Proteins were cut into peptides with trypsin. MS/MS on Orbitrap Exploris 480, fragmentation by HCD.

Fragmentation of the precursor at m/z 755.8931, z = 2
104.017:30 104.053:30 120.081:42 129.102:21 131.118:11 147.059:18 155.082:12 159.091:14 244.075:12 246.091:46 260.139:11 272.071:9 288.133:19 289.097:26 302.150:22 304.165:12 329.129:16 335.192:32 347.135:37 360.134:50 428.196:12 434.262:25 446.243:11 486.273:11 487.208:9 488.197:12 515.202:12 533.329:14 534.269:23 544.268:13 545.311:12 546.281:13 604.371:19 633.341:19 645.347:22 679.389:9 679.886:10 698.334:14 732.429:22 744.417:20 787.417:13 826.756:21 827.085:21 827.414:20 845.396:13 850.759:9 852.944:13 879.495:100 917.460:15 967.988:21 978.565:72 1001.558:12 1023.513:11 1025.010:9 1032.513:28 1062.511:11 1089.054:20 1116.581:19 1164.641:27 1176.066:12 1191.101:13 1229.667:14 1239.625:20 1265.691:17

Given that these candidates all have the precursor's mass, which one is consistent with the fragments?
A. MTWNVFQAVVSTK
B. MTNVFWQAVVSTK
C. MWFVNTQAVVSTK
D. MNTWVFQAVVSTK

Result: D, MNTWVFQAVVSTK.

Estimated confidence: 99%
What each peak is: 879.495 [y8], 978.565 [y9], 246.091 [b2], 120.081 [imm. F], 347.135 [b3], 335.192 [y3], 104.053 [imm. M], 1164.641 [y10], 434.262 [y4], 534.269 [TWVF internal], 732.429 [y7], 129.102 [y1-H2O], 288.133 [TW internal], 633.341 [y11++], 604.371 [y6], 1265.691 [y11], 329.129 [b3-H2O], 533.329 [y5], 159.091 [imm. W], 515.202 [b4-H2O], 260.139 [TW-CO internal], 446.243 [VFQA internal]